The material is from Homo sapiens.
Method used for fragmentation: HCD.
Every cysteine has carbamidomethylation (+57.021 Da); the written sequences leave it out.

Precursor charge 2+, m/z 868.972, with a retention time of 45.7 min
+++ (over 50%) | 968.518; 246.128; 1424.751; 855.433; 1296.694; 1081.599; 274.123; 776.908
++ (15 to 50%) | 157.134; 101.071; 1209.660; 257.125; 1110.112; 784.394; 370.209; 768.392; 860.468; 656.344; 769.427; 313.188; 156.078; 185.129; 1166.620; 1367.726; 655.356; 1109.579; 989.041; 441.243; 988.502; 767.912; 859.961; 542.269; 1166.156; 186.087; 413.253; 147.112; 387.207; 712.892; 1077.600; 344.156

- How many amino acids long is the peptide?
  The peptide is 16 residues long.

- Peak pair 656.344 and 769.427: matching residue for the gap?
  Measured gap 113.083 versus residue mass 113.084: a match to leucine or isoleucine (L/I).

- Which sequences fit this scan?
  ALQGASQIIAEIRETH, high, 99%

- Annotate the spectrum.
  156.078 (y1 +H); 257.125 (y2 +T); 542.269 (y4 +RE); 655.356 (y5 +I); 784.394 (y6 +E); 855.433 (y7 +A); 968.518 (y8 +I); 1081.599 (y9 +I); 1209.660 (y10 +Q); 1296.694 (y11 +S); 1367.726 (y12 +A); 1424.751 (y13 +G); 776.908 (y14++ +Q); 185.129 (b2 +AL); 313.188 (b3 +Q); 370.209 (b4 +G); 441.243 (b5 +A); 656.344 (b7 +SQ); 769.427 (b8 +I); 768.392 (y14-NH3++); 157.134 (a2); 413.253 (a5); 859.961 (prec-H2O++); 186.087 (internal-QG); 344.156 (internal-QGAS); 101.071 (imm(Q)); 860.468 (prec-H2O++ M+1)

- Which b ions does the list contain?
  b2, b3, b4, b5, b7 and b8.

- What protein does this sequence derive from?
  Dynamin-1-like protein (DNM1L, O00429), residues 719 to 734.

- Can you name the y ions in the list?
  y1, y2, y4, y5, y6, y7, y8, y9, y10, y11, y12, y13 and y14.

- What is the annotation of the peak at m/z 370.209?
  m/z 370.209 = b4; the first 4 residues (ALQG), charge 1+.